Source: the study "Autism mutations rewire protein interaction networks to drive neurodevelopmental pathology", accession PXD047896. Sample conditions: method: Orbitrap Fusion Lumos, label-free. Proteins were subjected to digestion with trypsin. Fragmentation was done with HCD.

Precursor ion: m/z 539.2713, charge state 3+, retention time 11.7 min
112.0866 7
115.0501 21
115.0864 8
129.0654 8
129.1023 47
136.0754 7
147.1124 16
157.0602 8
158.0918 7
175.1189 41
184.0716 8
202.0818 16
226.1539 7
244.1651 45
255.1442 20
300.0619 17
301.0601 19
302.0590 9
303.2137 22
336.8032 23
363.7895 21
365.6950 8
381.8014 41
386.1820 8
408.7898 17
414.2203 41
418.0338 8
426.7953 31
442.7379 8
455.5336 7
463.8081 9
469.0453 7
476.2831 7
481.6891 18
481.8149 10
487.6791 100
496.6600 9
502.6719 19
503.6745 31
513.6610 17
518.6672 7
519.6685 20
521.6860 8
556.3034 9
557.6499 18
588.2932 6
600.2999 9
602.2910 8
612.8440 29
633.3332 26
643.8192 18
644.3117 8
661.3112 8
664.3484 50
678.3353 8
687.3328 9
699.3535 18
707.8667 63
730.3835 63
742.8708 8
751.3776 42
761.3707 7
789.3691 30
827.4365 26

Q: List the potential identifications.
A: GGSSCLRQPPSQDRK (very high, 99%)

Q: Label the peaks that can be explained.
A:
ion	m/z
y6	730.3835
y12^2	707.8667
y11^2	664.3484
y1-H2O	129.1023
y13^2	751.3776
y7^2	414.2203
b8	789.3691
y10^2	612.8440
y7	827.4365
y5	633.3332
y2	303.2137
b2	115.0501
y12-NH3^2	699.3535
y1	147.1124
b3	202.0818
y9^2	556.3034
y6^2	365.6950
b7	661.3112
y13-NH3^2	742.8708
b8-H2O^2	386.1820
b3-H2O	184.0716
R-NH3 immonium	112.0866
a8	761.3707

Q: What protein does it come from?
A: CUGBP Elav-like family member 4 (CELF4, Q9BZC1), residues 139 to 153.

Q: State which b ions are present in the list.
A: b2, b3, b7 and b8.

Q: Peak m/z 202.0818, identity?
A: The peak at m/z 202.0818 belongs to b3, i.e. the first 3 residues (GGS), charge 1+.

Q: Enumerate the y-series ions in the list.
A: y1, y2, y5, y6, y7, y9, y10, y11, y12 and y13.